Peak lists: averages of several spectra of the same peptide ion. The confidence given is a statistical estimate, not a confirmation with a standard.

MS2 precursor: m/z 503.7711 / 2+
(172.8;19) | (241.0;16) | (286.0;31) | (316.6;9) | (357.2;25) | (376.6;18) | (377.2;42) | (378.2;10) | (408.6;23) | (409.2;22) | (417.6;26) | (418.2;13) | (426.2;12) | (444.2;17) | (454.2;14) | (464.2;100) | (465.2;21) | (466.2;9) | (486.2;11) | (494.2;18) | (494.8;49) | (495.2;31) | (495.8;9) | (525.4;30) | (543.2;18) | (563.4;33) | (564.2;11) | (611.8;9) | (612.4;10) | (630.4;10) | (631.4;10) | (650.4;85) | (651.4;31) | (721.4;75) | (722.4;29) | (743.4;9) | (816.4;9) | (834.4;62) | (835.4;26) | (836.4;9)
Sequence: TALASVSMAR [99%]
Molecular formula: C41H75N13O14S
Monoisotopic mass: 1005.5277 Da
Backbone bonds with an ion: 6 of 9
Assignments:
(172.8;19) = n/a | (241.0;16) = n/a | (286.0;31) = b3 | (316.6;9) = n/a | (357.2;25) = b4 | (376.6;18) = n/a | (377.2;42) = y3 | (378.2;10) = y3 isotope | (408.6;23) = n/a | (409.2;22) = n/a | (417.6;26) = n/a | (418.2;13) = n/a | (426.2;12) = b5-H2O | (444.2;17) = b5 | (454.2;14) = n/a | (464.2;100) = y4 | (465.2;21) = y4 isotope | (466.2;9) = n/a | (486.2;11) = n/a | (494.2;18) = n/a | (494.8;49) = precursor-H2O++ | (495.2;31) = n/a | (495.8;9) = n/a | (525.4;30) = n/a | (543.2;18) = b6 | (563.4;33) = y5 | (564.2;11) = n/a | (611.8;9) = n/a | (612.4;10) = b7-H2O | (630.4;10) = b7 | (631.4;10) = n/a | (650.4;85) = y6 | (651.4;31) = y6 isotope | (721.4;75) = y7 | (722.4;29) = y7 isotope | (743.4;9) = b8-H2O | (816.4;9) = y8-H2O | (834.4;62) = y8 | (835.4;26) = y8 isotope | (836.4;9) = n/a

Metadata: Species sampled: Danio rerio. Method used for fragmentation: CID. Fragment tolerance: 0.5 m/z.